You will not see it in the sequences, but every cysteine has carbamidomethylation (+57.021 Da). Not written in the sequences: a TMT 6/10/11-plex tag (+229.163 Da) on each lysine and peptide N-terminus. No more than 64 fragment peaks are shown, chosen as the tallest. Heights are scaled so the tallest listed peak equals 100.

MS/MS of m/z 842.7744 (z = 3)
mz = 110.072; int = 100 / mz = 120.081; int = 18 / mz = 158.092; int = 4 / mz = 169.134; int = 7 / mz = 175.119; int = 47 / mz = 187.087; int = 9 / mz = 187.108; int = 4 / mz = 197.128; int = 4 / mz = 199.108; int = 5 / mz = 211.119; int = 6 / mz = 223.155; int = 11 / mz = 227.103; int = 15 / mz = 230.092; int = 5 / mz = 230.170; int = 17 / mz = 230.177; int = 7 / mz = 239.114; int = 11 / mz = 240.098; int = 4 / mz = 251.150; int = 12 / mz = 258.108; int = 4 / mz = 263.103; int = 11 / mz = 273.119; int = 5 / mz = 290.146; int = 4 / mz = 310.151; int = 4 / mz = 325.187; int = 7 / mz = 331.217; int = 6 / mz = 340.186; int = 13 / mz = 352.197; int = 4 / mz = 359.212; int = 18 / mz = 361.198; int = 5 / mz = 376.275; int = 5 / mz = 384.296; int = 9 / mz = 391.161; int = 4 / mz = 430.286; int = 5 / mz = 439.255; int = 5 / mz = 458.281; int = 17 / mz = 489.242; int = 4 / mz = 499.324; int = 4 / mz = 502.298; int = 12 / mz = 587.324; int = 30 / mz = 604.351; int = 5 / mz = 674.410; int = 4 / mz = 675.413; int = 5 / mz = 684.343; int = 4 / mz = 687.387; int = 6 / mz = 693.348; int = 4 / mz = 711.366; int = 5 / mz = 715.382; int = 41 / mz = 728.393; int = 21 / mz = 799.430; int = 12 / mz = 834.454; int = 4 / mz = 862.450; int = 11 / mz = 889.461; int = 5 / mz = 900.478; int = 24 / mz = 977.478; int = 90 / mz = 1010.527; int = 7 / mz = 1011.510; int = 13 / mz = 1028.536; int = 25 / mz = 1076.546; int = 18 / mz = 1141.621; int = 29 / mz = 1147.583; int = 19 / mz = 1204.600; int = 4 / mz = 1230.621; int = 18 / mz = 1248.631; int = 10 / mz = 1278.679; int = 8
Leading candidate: EVEQFDVATHLQTAPELVDR
Posterior probability: 0.99
Alternative assignments: none in contention
Monoisotopic mass: 2525.2965 Da; Precursor error: +1.9 ppm; Backbone bonds with an ion: 17 of 19; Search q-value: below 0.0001; Protein: Probable U3 small nucleolar RNA-associated protein 11 (UTP11, Q9Y3A2); Protein's organism: Homo sapiens; Precursor neutral mass: 2525.301 Da
Marked peaks: 110.072 = immonium H | 977.478 = b6 | 175.119 = y1 | 715.382 = b4 | 587.324 = b3 | 1141.621 = y10 | 1028.536 = y9 | 900.478 = y8 | 728.393 = y6 | 1147.583 = b8 | 359.212 = b1 | 1230.621 = b9-H2O | 120.081 = immonium F | 1076.546 = b7 | 230.170 = intact tag | 458.281 = b2 | 227.103 = internal PE | 1011.510 = y9-NH3 | 340.186 = internal PEL | 502.298 = y4 | 799.430 = y7 | 251.150 = internal HL | 223.155 = internal HL-CO | 239.114 = internal TH | 862.450 = b5 | 263.103 = internal FD | 1248.631 = b9 | 1278.679 = y11 | 1010.527 = y9-H2O | 687.387 = a4 | 331.217 = a1 | 211.119 = internal TH-CO | 273.119 = y2-NH3 | 439.255 = internal PELV | 711.366 = y6-NH3 | 199.108 = internal PE-CO | 430.286 = a2 | 310.151 = internal ATH | 834.454 = a5 | 391.161 = internal QFD | 240.098 = internal EQ-H2O | 290.146 = y2 | 158.092 = y1-NH3 | 258.108 = internal EQ | 693.348 = b10^2 | 684.343 = b10-H2O^2 | 352.197 = internal THL

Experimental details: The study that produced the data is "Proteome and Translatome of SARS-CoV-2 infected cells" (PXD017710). Species of origin: Homo sapiens. Sample details: run type: fraction series; material: cells; fraction: 2. Proteins were digested with trypsin. Mass spectrometer: Q Exactive HF. Fragmentation method: HCD.